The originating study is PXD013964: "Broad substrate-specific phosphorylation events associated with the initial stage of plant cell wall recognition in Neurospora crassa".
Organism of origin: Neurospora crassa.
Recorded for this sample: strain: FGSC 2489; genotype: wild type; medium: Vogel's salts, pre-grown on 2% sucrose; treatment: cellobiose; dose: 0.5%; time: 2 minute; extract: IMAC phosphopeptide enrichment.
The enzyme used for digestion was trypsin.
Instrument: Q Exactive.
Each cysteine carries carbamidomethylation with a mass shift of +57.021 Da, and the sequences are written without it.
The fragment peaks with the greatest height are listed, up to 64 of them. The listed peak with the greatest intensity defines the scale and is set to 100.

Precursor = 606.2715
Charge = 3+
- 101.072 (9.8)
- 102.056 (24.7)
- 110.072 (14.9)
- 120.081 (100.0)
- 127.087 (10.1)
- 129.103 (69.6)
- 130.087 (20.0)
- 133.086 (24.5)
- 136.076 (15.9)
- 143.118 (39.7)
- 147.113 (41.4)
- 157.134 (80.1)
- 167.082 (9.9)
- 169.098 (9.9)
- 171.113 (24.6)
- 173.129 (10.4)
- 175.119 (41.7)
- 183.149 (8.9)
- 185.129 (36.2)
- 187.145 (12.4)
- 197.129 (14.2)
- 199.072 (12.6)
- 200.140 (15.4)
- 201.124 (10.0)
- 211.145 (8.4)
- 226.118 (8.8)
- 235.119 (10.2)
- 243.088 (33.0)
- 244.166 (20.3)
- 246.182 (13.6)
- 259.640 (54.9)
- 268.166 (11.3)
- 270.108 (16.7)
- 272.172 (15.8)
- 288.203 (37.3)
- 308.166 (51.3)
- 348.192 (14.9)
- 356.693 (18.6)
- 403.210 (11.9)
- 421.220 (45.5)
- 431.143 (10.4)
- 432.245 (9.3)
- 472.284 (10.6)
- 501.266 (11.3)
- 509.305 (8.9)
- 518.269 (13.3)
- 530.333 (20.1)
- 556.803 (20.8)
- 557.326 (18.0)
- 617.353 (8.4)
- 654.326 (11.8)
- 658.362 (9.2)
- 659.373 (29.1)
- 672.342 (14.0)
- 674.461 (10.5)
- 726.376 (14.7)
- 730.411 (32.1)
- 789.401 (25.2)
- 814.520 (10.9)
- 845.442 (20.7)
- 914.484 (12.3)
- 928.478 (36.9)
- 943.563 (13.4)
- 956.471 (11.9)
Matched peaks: {"102.056": "immonium E", "120.081": "immonium F", "129.103": "y1-H2O", "130.087": "y1-NH3", "147.113": "y1", "200.140": "b2", "246.182": "y2", "617.353": "y5", "654.326": "b7-H3PO4", "789.401": "y7"}
Best hit: AKS(+79.97)VNGDFEGDEELVK [90%]
Chemical formula: C74H118N19O32P
Calculated monoisotopic mass: 1815.7928 Da
Precursor error: -0.1 ppm
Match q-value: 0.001
Organism: Neurospora crassa
Neutral mass: 1815.793 Da